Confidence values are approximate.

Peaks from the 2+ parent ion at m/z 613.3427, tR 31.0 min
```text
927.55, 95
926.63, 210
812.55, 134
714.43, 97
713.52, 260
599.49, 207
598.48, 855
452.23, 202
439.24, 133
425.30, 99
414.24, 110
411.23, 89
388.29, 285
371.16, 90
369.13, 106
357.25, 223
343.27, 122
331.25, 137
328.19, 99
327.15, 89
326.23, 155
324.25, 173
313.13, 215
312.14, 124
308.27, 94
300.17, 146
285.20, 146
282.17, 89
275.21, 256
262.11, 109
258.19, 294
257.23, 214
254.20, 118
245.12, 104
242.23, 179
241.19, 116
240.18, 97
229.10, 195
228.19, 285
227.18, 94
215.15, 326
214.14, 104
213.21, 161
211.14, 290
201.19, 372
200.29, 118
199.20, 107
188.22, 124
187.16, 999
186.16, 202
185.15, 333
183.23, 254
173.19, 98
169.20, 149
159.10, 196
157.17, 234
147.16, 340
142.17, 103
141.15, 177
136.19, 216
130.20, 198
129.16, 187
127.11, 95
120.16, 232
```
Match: ADINVDPLLQK, near certain, 99%
Formula: C54H92N14O18 | Theoretical neutral mass: 1224.6714 Da | Mass error: -0.5 ppm | Cleavages seen: 8 of 10 | Protein: Golgi apparatus protein 1 isoform X1 (413732, A0A7M7R6P1) | Measured neutral mass: 1224.671 Da | Order not shown by the fragments: A1-D2, P7-L8
Peaks accounted for: 187.16 [b2], 598.48 [y5], 147.16 [y1], 258.19 [y2-NH3], 388.29 [y3], 713.52 [y6], 275.21 [y2], 357.25 [y6++], 257.23 [y2-H2O], 926.63 [y8], 599.49 [y5 iso1], 130.20 [y1-NH3], 159.10 [a2], 129.16 [y1-H2O], 169.20 [b2-H2O], 300.17 [b3], 812.55 [y7], 414.24 [b4], 714.43 [y6 iso1], 927.55 [y8 iso1], 282.17 [b3-H2O]

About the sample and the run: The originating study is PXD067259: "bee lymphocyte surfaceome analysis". Species: Apis mellifera. Hemolymph hemocytes pelleted, washed with EDTA-DPBS or EDTA-ABC, cell-surface shaving with trypsin 1 h at 37°C, supernatant further digested 16 h, Omix tip cleanup; nano LC (uPAC column) on Orbitrap Exploris 240, 60 min DDA shotgun. Conditions of this sample: material: hemocytes; extract: cell-surface tryptic shaving peptides. The enzyme used for digestion was trypsin. Fragment spectra were generated by HCD and measured on Orbitrap Exploris 240. Expect fragment mass errors of up to 0.5 m/z.